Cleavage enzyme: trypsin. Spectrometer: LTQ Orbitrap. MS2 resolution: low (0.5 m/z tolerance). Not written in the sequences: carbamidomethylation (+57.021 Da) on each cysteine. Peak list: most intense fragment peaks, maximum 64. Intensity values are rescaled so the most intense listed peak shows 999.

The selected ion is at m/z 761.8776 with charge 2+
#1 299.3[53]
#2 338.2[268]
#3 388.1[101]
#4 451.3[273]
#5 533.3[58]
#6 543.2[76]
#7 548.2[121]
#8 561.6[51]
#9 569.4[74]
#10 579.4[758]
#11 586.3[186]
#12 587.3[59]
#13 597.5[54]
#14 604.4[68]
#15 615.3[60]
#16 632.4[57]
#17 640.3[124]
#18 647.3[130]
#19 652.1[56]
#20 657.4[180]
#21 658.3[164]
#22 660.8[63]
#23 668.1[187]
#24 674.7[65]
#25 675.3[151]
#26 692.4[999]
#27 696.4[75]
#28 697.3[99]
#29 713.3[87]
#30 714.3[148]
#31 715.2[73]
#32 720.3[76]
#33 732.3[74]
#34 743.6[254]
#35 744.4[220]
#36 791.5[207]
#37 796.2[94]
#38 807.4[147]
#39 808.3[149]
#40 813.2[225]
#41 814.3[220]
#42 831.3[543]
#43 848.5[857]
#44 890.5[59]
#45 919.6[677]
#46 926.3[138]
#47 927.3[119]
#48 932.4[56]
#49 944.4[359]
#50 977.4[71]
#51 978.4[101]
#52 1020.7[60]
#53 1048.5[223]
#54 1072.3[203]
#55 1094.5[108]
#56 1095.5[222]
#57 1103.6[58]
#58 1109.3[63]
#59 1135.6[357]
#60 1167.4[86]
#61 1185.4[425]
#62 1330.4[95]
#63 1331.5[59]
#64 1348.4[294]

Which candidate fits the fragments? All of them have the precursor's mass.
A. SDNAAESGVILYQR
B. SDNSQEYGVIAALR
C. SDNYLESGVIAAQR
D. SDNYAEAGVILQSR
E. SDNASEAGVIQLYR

Pick E, SDNASEAGVIQLYR. Number of matched b and y ions: 12 for A, 3 for B, 4 for C, 5 for D and 19 for E.

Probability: 99%
Fragment annotation:
y5	692.4
y7	848.5
y4	579.4
y8	919.6
b9	831.3
b12	1185.4
b10	944.4
y10	1135.6
b13	1348.4
y3	451.3
y2	338.2
b9-H2O	813.2
y9	1048.5
y6	791.5
b11	1072.3
b6-H2O	586.3
b7 or y5-NH3	675.3
b8-H2O	714.3
b10-H2O	926.3
b4	388.1
b12-H2O	1167.4
b8	732.3
y12²⁺	660.8